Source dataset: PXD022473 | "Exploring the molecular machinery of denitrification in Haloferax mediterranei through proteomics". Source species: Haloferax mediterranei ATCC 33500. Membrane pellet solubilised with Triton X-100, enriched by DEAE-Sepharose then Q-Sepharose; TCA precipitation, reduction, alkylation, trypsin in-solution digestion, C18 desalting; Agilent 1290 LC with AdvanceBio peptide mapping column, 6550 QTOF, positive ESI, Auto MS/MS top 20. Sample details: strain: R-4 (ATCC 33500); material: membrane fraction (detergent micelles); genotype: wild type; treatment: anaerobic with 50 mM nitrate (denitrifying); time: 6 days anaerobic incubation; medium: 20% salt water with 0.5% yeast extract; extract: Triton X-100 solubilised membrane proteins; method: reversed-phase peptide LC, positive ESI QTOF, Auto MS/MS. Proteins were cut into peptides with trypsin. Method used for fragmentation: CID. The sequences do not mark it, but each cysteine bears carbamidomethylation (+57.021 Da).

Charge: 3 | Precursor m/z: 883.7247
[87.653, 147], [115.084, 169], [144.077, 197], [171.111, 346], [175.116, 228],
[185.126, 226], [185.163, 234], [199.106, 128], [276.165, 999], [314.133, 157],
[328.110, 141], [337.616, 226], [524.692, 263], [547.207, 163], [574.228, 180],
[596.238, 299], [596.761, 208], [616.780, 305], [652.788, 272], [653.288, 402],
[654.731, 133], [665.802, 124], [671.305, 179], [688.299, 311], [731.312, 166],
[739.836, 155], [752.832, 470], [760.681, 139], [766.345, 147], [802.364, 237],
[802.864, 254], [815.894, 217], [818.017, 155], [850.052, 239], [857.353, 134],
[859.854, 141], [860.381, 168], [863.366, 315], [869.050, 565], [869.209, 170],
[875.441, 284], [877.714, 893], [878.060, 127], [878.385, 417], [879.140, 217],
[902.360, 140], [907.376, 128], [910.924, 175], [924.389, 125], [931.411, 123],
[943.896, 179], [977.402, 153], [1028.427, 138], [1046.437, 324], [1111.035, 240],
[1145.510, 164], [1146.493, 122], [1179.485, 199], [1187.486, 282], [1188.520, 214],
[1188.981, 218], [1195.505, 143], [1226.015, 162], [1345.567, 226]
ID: TPDGPQTLEDVLAEVDETYFDTR, carrying a calcium ion in place of two protons (+37.947 Da) at an undetermined site, probability 40%
Fragment assignments: 171.111 a2; 175.116 y1; 199.106 b2; 276.165 y2; 314.133 b3; 802.364 y6; 877.714 prec-H2O^3+; 878.060 prec-NH3^3+; 931.411 y7; 977.402 b9; 1028.427 y8-H2O; 1046.437 y8; 1145.510 y9; 1226.015 y21^2+; 1345.567 y11